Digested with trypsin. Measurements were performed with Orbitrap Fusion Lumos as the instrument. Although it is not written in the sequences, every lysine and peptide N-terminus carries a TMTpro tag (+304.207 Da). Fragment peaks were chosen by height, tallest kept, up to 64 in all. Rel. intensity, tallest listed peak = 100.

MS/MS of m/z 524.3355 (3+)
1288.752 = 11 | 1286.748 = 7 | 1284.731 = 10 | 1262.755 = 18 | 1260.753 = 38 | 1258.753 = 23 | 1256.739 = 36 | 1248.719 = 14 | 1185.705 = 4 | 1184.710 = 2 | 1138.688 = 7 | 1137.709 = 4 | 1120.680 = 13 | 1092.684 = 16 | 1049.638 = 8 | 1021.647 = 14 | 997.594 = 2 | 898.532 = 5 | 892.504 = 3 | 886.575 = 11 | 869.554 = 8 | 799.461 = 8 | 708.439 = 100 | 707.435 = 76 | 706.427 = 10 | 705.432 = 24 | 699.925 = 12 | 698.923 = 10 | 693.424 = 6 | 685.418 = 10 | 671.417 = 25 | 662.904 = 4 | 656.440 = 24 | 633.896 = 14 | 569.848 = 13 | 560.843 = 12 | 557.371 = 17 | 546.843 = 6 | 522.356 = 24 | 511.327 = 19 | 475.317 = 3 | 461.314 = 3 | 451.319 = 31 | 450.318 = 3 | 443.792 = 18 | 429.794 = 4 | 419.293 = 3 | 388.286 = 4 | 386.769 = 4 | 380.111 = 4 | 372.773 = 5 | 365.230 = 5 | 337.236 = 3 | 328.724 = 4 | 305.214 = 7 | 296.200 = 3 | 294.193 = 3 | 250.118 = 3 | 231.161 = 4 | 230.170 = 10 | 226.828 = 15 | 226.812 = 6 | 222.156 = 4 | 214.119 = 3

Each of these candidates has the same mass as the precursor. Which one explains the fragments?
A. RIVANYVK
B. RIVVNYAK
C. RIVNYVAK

B fits best. b and y ions matched in the spectrum: 8 for A, 15 for B and 10 for C.

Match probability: 99%
Fragment ions:
451.319,y1
522.356,y2
656.440,b3-NH3
443.792,b5²⁺
557.371,b2-NH3
1092.684,a7
1021.647,a6
1120.680,b7
560.843,b7²⁺
886.575,b5
685.418,y3
799.461,y4
1049.638,b6
869.554,b5-NH3
305.214,whole tag
898.532,y5
328.724,b3-NH3²⁺
386.769,b4²⁺
231.161,b1²⁺
337.236,b3²⁺
461.314,b1
997.594,y6